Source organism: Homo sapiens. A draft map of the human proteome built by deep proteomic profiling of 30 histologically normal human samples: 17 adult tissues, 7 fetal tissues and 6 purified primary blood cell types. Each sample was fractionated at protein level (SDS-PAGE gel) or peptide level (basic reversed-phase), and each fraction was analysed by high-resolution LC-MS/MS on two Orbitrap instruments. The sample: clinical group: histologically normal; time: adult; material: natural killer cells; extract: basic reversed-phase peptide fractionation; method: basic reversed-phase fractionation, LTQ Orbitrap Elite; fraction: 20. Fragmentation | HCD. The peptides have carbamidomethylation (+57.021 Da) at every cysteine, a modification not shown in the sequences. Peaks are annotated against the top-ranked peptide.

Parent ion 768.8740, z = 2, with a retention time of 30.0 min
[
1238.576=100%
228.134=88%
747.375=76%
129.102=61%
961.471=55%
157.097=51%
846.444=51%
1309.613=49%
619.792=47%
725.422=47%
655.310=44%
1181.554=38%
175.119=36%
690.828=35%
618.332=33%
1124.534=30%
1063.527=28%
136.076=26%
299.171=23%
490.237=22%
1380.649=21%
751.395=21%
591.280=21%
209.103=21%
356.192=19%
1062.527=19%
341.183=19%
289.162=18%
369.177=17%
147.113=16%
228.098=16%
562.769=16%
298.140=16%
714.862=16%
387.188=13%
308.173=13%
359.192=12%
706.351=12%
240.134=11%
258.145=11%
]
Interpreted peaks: a1 = 129.102, imm(Y) = 136.076, b1 = 157.097, y1 = 175.119, b2 = 228.134, EK-H2O internal = 240.134, EK internal = 258.145, b3 = 299.171, b4 = 356.192, y4 = 490.237, y9++ = 562.769, y10++ = 591.280, y5 = 618.332, y11++ = 619.792, y12++ = 655.310, y13++ = 690.828, y6 = 747.375, y7 = 846.444, y8 = 961.471, y9 = 1124.534, y10 = 1181.554, y11 = 1238.576, y12 = 1309.613, y13 = 1380.649
Candidate sequences: {"[Carbamyl]-LAAGGYDVEKNNSR": "99%"}
Modifications: carbamylation on the N-terminus
Formula: C63H101N21O24
Theoretical neutral mass: 1535.7328 Da
Explained intensity: 76%
Bond coverage: 11 of 13
Source protein: Histone H1.5 (H1-5, P16401)
Location: 69-82